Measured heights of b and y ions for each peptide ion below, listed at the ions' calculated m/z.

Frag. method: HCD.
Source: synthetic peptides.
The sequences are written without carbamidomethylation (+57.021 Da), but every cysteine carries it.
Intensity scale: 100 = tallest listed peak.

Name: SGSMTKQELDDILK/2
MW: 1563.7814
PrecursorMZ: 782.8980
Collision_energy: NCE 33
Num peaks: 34
145.0608 11 b2
147.1128 98 y1
232.0928 63 b3
260.1969 100 y2
363.1333 11 b4
373.2809 37 y3
425.1922 3 b8²⁺
464.1810 21 b5
481.7342 5 b9²⁺
488.3079 40 y4
539.2477 8 b10²⁺
551.3112 14 y9²⁺
592.2759 12 b6
596.7612 35 b11²⁺
601.8350 19 y10²⁺
603.3348 21 y5
653.3032 5 b12²⁺
667.3552 13 y11²⁺
710.8712 16 y12²⁺
716.4189 23 y6
720.3345 30 b7
739.3820 9 y13²⁺
845.4615 32 y7
849.3771 26 b8
962.4612 14 b9
973.5201 46 y8
1077.4882 15 b10
1101.6150 39 y9
1192.5150 72 b11
1202.6627 32 y10
1305.5991 23 b12
1333.7031 5 y11
1418.6832 8 b13
1420.7352 1 y12

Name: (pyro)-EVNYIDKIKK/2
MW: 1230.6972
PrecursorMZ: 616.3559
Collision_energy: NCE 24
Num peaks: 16
147.1128 100 y1
275.2078 48 y2
325.1506 78 b3
388.2918 14 y3
454.2842 18 y7²⁺
488.2140 83 b4
511.3057 40 y8²⁺
516.3868 53 y4
601.2980 41 b5
631.4138 76 y5
716.3250 16 b6
744.4978 79 y6
907.5612 19 y7
957.5040 71 b8
1021.6041 7 y8
1085.5990 90 b9

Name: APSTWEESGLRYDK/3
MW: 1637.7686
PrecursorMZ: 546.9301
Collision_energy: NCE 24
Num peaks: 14
147.1128 5 y1
169.0972 17 b2
256.1292 5 b3
357.1768 3 b4
419.7245 6 y7²⁺
484.2458 5 y8²⁺
548.7671 11 y9²⁺
641.8068 29 y10²⁺
692.3306 23 y11²⁺
735.8466 100 y12²⁺
746.8388 6 b13²⁺
784.3730 20 y13²⁺
838.4418 2 y7
967.4843 2 y8

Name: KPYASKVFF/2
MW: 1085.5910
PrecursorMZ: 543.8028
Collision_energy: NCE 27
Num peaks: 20
166.0863 20 y1
226.1550 28 b2
313.1547 91 y2
338.1949 1 b6²⁺
387.7291 9 b7²⁺
389.2183 11 b3
412.2231 9 y3
431.2289 2 y7²⁺
460.2554 8 b4
461.2633 94 b8²⁺
479.7553 100 y8²⁺
540.3181 6 y4
547.2875 29 b5
627.3501 13 y5
675.3824 28 b6
698.3872 26 y6
774.4509 73 b7
861.4505 38 y7
921.5193 12 b8
958.5033 90 y8

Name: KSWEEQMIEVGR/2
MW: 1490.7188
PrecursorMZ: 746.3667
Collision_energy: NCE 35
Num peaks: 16
175.1190 45 y1
216.1343 22 b2
232.1404 32 y2
331.2088 55 y3
402.2136 9 b3
460.2514 43 y4
531.2562 7 b4
573.3355 43 y5
704.3760 65 y6
832.4346 70 y7
919.3978 9 b7
961.4772 100 y8
1090.5198 94 y9
1161.5245 9 b9
1276.5990 68 y10
1363.6311 90 y11

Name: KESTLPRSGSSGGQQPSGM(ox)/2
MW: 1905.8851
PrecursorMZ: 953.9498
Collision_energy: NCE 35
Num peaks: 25
166.0532 7 y1
223.0747 13 y2
258.1448 3 b2
310.1067 11 y3
345.1768 2 b3
407.1595 100 y4
446.2245 2 b4
535.2181 5 y5
559.3086 6 b5
663.2767 1 y6
686.8444 6 b14²⁺
750.8737 23 b15²⁺
799.4001 5 b16²⁺
812.4625 3 b7
825.3810 2 y17²⁺
842.9161 8 b17²⁺
871.4268 7 b18²⁺
899.4945 2 b8
956.5160 2 b9
1130.5801 2 b11
1187.6014 3 b12
1244.6229 3 b13
1348.5909 7 y14
1372.6815 7 b14
1500.7401 15 b15

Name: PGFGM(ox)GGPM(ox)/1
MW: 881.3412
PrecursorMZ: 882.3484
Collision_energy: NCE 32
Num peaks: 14
155.0815 16 b2
166.0532 6 y1
263.1060 100 y2
302.1499 10 b3
320.1275 33 y3
359.1714 20 b4
377.1489 34 y4
506.2068 32 b5
524.1843 7 y5
563.2283 9 b6
581.2058 10 y6
620.2497 24 b7
717.3025 6 b8
785.2957 7 y8

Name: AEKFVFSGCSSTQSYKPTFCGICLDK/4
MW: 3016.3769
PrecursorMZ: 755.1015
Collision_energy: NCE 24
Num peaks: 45
147.1128 11 y1
201.0870 11 b2
262.1397 5 y2
329.1819 6 b3
375.2238 3 y3
433.1989 8 y7²⁺
476.2504 13 b4
506.7332 5 y8²⁺
513.7393 6 b9²⁺
535.2545 14 y4
557.2553 5 b10²⁺
575.3188 41 b5
605.7834 14 y10²⁺
606.6235 6 y15³⁺
648.3385 6 y5
664.6449 6 y17³⁺
669.8309 17 y11²⁺
705.3600 40 y6
715.3245 8 b13²⁺
717.9885 14 y18³⁺
718.3384 16 b19³⁺
722.3872 35 b6
751.3625 40 y12²⁺
758.8405 5 b14²⁺
766.0063 8 y20³⁺
794.8785 100 y13²⁺
809.4192 13 b7
815.0291 8 y21³⁺
858.9078 63 y14²⁺
865.3906 21 y7
866.4407 22 b8
909.4317 60 y15²⁺
919.4221 5 b24³⁺
939.7730 14 y24³⁺
952.9460 43 y16²⁺
996.4637 67 y17²⁺
1003.4698 8 b18²⁺
1012.4590 5 y8
1026.4713 17 b9
1076.4790 10 y18²⁺
1104.9897 11 y19²⁺
1113.5067 13 y9
1148.5057 10 y20²⁺
1200.5354 8 b11
1210.5594 35 y10

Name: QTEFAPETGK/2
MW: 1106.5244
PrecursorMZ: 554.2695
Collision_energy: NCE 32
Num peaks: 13
147.1128 14 y1
204.1343 17 y2
230.1135 9 b2
266.1423 6 y5²⁺
305.1819 34 y3
359.1561 3 b3
434.2245 5 y4
531.2773 100 y5
602.3144 42 y6
749.3828 26 y7
878.4254 22 y8
961.4261 2 b9
979.4731 6 y9

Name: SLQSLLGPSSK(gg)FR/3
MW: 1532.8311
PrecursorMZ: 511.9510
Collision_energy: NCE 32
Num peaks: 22
175.1190 6 y1
201.1234 40 b2
322.1874 11 y2
326.1823 1 y4²⁺
329.1819 25 b3
369.6983 1 y5²⁺
416.2140 4 b4
418.2247 52 y6²⁺
446.7354 33 y7²⁺
503.2774 15 y8²⁺
529.2980 3 b5
559.8195 3 y9²⁺
564.3253 10 y3
603.3355 4 y10²⁺
651.3573 26 y4
667.3647 3 y11²⁺
738.3893 35 y5
835.4421 52 y6
892.4636 100 y7
1005.5476 26 y8
1118.6317 6 y9
1205.6637 2 y10

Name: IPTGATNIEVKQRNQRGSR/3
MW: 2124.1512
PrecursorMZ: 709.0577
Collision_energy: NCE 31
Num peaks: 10
211.1441 15 b2
312.1918 8 b3
614.8527 8 y10²⁺
679.3740 8 y11²⁺
792.9375 12 y13²⁺
843.4613 23 y14²⁺
878.9799 8 y15²⁺
907.4906 54 y16²⁺
958.0145 100 y17²⁺
1006.5408 46 y18²⁺

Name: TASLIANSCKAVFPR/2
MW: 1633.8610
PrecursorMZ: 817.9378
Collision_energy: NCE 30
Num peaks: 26
173.0921 18 b2
175.1190 8 y1
260.1241 34 b3
272.1717 44 y2
373.2082 33 b4
419.2401 35 y3
482.7553 1 y8²⁺
486.2922 13 b5
518.3085 8 y4
539.7767 7 y9²⁺
557.3293 1 b6
575.2953 20 y10²⁺
589.3456 18 y5
631.8373 25 y11²⁺
688.3794 15 y12²⁺
717.4406 7 y6
731.8954 39 y13²⁺
767.4139 2 y14²⁺
877.4713 12 y7
964.5033 24 y8
1078.5463 47 y9
1117.5670 6 b11
1149.5834 100 y10
1216.6354 5 b12
1262.6674 31 y11
1462.7834 2 y13

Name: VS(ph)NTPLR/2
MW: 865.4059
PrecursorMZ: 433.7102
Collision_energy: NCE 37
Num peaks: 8
175.1190 94 y1
243.6554 1 y4²⁺
267.0740 3 b2
288.2030 19 y2
385.2558 100 y3
486.3035 30 y4
600.3464 31 y5
767.3447 4 y6

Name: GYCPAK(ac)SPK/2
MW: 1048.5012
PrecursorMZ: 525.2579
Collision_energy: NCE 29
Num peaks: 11
147.1128 1 y1
221.0921 11 b2
244.1656 6 y2
331.1976 8 y3
335.2001 6 y6²⁺
381.1227 16 b3
415.2155 42 y7²⁺
501.3031 4 y4
572.3402 7 y5
669.3930 100 y6
829.4236 23 y7